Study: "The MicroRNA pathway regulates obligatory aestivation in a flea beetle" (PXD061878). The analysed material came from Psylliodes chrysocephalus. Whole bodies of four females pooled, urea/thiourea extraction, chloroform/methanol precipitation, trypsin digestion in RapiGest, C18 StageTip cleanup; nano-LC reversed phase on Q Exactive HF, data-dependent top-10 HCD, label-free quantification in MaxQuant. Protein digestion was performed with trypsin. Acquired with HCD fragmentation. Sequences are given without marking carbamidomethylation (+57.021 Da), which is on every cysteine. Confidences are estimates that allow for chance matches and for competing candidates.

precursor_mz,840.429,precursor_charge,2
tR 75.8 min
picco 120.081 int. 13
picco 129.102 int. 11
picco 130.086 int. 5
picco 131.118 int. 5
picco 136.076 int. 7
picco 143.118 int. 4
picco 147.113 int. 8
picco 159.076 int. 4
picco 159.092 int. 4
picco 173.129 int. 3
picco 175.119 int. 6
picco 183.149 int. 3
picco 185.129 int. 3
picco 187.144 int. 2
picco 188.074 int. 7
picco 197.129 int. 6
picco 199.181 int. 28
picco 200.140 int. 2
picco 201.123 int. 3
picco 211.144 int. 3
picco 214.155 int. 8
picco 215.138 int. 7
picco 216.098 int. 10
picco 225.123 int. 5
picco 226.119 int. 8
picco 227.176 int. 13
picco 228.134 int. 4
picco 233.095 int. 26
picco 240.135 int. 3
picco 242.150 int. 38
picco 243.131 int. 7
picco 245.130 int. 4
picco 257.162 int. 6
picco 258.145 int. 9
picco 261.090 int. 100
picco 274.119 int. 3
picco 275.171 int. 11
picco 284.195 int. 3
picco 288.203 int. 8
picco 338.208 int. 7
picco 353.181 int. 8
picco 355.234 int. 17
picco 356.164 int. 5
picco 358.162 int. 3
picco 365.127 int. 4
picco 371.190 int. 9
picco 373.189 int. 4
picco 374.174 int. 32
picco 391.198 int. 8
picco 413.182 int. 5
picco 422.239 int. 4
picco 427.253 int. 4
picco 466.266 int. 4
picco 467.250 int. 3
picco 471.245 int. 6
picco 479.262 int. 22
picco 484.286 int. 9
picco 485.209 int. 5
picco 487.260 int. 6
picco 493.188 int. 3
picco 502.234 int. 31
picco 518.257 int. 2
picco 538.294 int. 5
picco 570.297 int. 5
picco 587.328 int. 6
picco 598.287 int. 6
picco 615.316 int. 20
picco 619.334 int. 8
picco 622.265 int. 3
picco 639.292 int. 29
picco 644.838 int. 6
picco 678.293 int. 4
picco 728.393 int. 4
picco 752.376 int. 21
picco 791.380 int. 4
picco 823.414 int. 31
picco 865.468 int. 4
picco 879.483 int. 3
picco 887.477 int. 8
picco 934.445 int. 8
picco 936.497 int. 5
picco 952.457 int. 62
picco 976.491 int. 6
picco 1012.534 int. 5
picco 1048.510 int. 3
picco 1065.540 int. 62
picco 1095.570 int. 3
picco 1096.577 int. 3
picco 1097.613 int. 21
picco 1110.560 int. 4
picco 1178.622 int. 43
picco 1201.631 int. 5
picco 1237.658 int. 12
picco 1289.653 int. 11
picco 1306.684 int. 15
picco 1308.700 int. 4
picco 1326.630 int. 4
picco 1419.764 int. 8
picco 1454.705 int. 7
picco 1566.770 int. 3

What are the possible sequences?
MEIQLIEALCGFQK, 0.99

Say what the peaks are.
[(120.081, "immonium F"), (129.102, "y1-H2O"), (130.086, "y1-NH3"), (147.113, "y1"), (185.129, "internal AL"), (199.181, "internal LI-CO"), (214.155, "internal IQ-CO"), (227.176, "internal LI"), (233.095, "a2"), (242.150, "internal IQ"), (257.162, "y2-H2O"), (258.145, "y2-NH3"), (261.090, "b2"), (275.171, "y2"), (353.181, "internal EIQ-H2O"), (355.234, "internal IQL"), (356.164, "b3-H2O"), (365.127, "internal CGF"), (371.190, "internal EIQ"), (374.174, "b3"), (422.239, "y3"), (427.253, "internal LIEA"), (479.262, "y4"), (485.209, "b4-NH3"), (493.188, "internal CGFQ"), (502.234, "b4"), (598.287, "b5-NH3"), (615.316, "b5"), (622.265, "y5-NH3"), (639.292, "y5"), (644.838, "y11-H2O++"), (752.376, "y6"), (823.414, "y7"), (934.445, "y8-H2O"), (952.457, "y8"), (1048.510, "y9-NH3"), (1065.540, "y9"), (1178.622, "y10"), (1289.653, "y11-NH3"), (1306.684, "y11"), (1419.764, "y12")]

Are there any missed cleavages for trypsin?
There are none.

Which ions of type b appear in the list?
b2, b3, b4 and b5.